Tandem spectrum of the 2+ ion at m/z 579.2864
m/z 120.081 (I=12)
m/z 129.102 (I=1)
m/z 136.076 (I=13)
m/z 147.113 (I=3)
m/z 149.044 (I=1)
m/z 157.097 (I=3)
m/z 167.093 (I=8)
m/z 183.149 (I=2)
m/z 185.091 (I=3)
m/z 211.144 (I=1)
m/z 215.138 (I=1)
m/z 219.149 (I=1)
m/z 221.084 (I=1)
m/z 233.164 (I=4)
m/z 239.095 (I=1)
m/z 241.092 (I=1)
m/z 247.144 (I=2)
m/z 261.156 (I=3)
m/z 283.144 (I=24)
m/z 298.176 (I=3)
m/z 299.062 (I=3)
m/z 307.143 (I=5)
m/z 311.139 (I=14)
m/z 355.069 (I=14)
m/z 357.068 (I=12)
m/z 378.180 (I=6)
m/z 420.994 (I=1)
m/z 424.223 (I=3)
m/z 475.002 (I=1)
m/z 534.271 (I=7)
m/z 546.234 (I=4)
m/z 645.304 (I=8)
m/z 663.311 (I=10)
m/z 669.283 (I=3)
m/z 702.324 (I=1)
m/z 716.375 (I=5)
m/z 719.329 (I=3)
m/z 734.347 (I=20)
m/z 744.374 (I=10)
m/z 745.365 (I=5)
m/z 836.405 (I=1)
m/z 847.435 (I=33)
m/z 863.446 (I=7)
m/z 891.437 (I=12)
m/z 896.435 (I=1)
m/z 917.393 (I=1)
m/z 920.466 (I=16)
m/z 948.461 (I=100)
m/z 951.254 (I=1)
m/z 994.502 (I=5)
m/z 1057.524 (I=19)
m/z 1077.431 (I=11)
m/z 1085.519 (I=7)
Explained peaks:
  147.113 y1
  307.143 y2
  378.180 y3
  534.271 y5
  663.311 y6
  734.347 y7
  847.435 y8
  994.502 y9
  311.139 b2
  424.223 b3
  129.102 y1-H2O
  645.304 y6-H2O
  283.144 a2
  120.081 imm(F)
  136.076 imm(Y)
Sequence: YFLAEGVAC[Carbamidomethyl]K
Match confidence: high
PTMs: carbamidomethylation on C9 | Chemical formula: C53H80N12O15S | Calculated monoisotopic mass: 1156.5587 Da | Precursor mass error: -0.4 ppm | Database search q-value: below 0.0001 | Source protein: Elongator complex protein 4 (LOC113508263, A0A7E5X1H9) | Organism: Trichoplusia ni | Measured neutral mass: 1156.558 Da | Stretches of unproven order: G6-V7

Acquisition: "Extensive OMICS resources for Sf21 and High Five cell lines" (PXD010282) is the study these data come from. The study's record names Spodoptera frugiperda and Trichoplusia ni. Recorded for this sample: strain: High Five; material: cells; extract: tryptic peptides, high pH reversed-phase prefractionated; method: MaxQuant Andromeda peak list, HCD FTMS. The digestion used trypsin. Fragments with a clear isotope pattern were recalculated as singly charged ions.